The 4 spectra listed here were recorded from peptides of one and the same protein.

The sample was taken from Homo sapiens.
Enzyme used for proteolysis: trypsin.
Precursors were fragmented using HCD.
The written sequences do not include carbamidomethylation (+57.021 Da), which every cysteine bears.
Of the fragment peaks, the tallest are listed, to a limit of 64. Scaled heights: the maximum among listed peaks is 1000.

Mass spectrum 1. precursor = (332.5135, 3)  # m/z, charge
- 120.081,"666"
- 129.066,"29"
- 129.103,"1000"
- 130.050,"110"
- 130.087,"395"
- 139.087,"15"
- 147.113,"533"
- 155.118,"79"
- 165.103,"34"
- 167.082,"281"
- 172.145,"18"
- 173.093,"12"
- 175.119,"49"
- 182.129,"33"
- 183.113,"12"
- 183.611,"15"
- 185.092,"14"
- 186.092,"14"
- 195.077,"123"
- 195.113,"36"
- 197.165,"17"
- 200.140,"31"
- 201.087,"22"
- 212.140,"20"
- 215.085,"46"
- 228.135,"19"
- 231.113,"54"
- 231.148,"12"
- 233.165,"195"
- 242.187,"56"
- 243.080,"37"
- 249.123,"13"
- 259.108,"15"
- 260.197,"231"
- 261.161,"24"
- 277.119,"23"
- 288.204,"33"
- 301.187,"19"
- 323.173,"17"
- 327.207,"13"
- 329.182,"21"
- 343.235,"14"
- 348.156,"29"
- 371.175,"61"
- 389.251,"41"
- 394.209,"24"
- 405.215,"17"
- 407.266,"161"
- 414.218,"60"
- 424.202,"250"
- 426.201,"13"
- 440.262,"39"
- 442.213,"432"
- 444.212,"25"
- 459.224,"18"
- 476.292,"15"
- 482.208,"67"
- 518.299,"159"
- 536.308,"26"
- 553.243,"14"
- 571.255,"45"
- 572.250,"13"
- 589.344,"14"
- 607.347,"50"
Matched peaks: 147.11 -> y1, 260.20 -> y2, 407.27 -> y3, 536.31 -> y4, 607.35 -> y5, 129.10 -> y1-H2O, 130.09 -> y1-NH3, 242.19 -> y2-H2O, 518.30 -> y4-H2O, 243.08 -> b2-H2O, 371.18 -> b3-H2O, 186.09 -> b3-H2O^2+, 442.21 -> b4-H2O, 571.26 -> b5-H2O, 172.15 -> int. KA-CO, 173.09 -> int. AE-CO, 200.14 -> int. KA, 201.09 -> int. AE, 233.17 -> int. FI-CO, 249.12 -> int. EF-CO, 259.11 -> int. EF-H2O, 261.16 -> int. FI, 277.12 -> int. EF, 329.18 -> int. KAE, 348.16 -> int. AEF, 120.08 -> immonium F
Best hit: EMKAEFIK (prob. 0.99)

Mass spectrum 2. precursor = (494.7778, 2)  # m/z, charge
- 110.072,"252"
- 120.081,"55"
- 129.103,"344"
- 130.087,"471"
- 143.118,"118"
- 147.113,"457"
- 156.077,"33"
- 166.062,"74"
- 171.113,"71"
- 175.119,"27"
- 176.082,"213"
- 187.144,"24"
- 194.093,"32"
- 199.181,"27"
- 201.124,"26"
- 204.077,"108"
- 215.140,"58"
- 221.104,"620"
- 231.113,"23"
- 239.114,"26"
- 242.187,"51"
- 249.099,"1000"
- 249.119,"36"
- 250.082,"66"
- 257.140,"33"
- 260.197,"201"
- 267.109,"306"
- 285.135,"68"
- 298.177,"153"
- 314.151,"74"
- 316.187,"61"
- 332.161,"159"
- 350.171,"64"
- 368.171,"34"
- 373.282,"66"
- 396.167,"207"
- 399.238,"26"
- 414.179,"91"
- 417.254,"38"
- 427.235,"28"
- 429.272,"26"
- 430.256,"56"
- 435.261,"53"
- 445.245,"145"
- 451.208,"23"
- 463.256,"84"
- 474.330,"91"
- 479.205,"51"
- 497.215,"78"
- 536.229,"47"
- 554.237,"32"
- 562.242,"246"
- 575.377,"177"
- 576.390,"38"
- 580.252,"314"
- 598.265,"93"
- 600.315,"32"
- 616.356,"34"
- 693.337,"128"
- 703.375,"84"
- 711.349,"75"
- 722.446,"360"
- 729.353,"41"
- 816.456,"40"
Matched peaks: 147.11 -> y1, 260.20 -> y2, 373.28 -> y3, 474.33 -> y4, 575.38 -> y5, 722.45 -> y6, 430.26 -> y7^2+, 267.11 -> b2, 414.18 -> b3, 729.35 -> b6, 129.10 -> y1-H2O, 130.09 -> y1-NH3, 242.19 -> y2-H2O, 249.10 -> b2-H2O, 250.08 -> b2-NH3, 396.17 -> b3-H2O, 497.22 -> b4-H2O, 598.27 -> b5-H2O, 711.35 -> b6-H2O, 239.11 -> a2, 187.14 -> int. TL-CO, 215.14 -> int. TL, 257.14 -> int. HF-CO, 285.14 -> int. HF, 298.18 -> int. TTL-H2O, 316.19 -> int. TTL, 332.16 -> int. FTT-H2O, 350.17 -> int. FTT, 429.27 -> int. TTLI, 463.26 -> int. FTTL, 110.07 -> immonium H, 120.08 -> immonium F
Best hit: Q(+0.98)HFTTLIK (prob. 0.99)

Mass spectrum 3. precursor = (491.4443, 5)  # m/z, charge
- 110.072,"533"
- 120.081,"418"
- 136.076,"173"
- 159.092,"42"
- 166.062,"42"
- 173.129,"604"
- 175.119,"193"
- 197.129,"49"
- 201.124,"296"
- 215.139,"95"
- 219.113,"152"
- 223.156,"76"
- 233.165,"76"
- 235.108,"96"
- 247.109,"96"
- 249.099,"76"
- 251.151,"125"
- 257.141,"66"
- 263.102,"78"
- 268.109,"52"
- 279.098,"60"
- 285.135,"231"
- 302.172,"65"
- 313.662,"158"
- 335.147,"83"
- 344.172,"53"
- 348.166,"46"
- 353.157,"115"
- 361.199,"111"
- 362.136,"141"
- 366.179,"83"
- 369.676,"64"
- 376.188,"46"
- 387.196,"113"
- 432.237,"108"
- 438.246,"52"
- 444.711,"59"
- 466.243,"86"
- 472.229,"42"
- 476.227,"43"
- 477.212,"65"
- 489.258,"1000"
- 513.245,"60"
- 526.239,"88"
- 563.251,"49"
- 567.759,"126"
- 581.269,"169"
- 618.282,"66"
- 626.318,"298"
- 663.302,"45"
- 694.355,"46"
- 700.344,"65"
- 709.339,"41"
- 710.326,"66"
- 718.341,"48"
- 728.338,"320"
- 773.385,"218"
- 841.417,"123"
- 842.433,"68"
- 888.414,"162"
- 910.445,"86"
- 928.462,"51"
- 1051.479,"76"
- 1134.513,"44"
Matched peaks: 175.12 -> y1, 361.20 -> y2, 432.24 -> y3, 489.26 -> y4, 626.32 -> y5, 313.66 -> y5^2+, 773.39 -> y6, 387.20 -> y6^2+, 888.41 -> y7, 444.71 -> y7^2+, 1051.48 -> y8, 526.24 -> y8^2+, 201.12 -> b2, 466.24 -> b4, 694.36 -> b6, 841.42 -> b7, 344.17 -> y2-NH3, 472.23 -> y4-NH3, 1134.51 -> y9-H2O, 567.76 -> y9-H2O^2+, 173.13 -> a2, 438.25 -> a4, 223.16 -> int. HL-CO, 235.11 -> int. DF-CO, 251.15 -> int. HL, 257.14 -> int. FH-CO, 263.10 -> int. DF, 279.10 -> int. YD, 285.14 -> int. FH, 335.15 -> int. SQH-H2O, 353.16 -> int. SQH, 366.18 -> int. HLD, 376.19 -> int. LDF, 513.25 -> int. HLDF, 110.07 -> immonium H, 120.08 -> immonium F, 136.08 -> immonium Y, 159.09 -> immonium W
Best hit: ISQHLDFISIM(+15.99)TYDFHGAWR (prob. 0.90)

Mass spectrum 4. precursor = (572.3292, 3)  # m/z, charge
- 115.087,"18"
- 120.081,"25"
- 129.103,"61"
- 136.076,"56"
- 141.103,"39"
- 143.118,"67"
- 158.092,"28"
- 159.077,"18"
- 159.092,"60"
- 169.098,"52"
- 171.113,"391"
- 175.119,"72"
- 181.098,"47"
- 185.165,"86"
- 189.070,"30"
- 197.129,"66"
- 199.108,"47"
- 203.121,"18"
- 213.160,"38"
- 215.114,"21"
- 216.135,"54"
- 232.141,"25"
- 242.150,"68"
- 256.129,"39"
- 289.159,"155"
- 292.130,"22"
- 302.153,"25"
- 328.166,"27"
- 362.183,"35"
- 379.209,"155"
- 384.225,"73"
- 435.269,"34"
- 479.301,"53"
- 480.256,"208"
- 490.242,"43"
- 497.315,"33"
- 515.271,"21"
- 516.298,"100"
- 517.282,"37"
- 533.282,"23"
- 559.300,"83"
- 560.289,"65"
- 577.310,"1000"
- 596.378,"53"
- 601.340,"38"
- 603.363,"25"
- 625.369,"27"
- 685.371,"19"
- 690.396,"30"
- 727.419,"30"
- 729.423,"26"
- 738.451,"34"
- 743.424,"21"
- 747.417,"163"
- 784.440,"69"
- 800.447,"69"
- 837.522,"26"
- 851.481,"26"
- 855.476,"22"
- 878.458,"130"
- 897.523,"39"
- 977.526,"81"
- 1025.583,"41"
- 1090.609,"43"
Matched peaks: 175.12 -> y1, 232.14 -> y2, 379.21 -> y3, 480.26 -> y4, 577.31 -> y5, 289.16 -> y5^2+, 690.40 -> y6, 747.42 -> y7, 878.46 -> y8, 977.53 -> y9, 1090.61 -> y10, 171.11 -> b2, 242.15 -> b3, 625.37 -> b7, 738.45 -> b8, 837.52 -> b9, 1025.58 -> b11, 158.09 -> y1-NH3, 215.11 -> y2-NH3, 362.18 -> y3-NH3, 559.30 -> y5-H2O, 560.29 -> y5-NH3, 601.34 -> y11-NH3^2+, 143.12 -> a2, 141.10 -> int. AP-CO, 159.08 -> int. AS, 169.10 -> int. AP, 181.10 -> int. PT-H2O, 185.17 -> int. LV-CO, 189.07 -> int. MG, 199.11 -> int. PT, 213.16 -> int. LV, 216.14 -> int. SK, 256.13 -> int. PAS, 302.15 -> int. MGI, 384.23 -> int. PASK, 596.38 -> int. PASKLV, 120.08 -> immonium F
Best hit: LGAPASKLVMGIPTFGR (prob. 0.99)

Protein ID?
Chitinase-3-like protein 1 (CHI3L1, P36222).

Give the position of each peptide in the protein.
QHFTTLIK (148-155), EMKAEFIK (156-163), ISQHLDFISIMTYDFHGAWR (194-213), LGAPASKLVMGIPTFGR (247-263).

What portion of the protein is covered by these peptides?
covered=53; length=383 residues; coverage=14%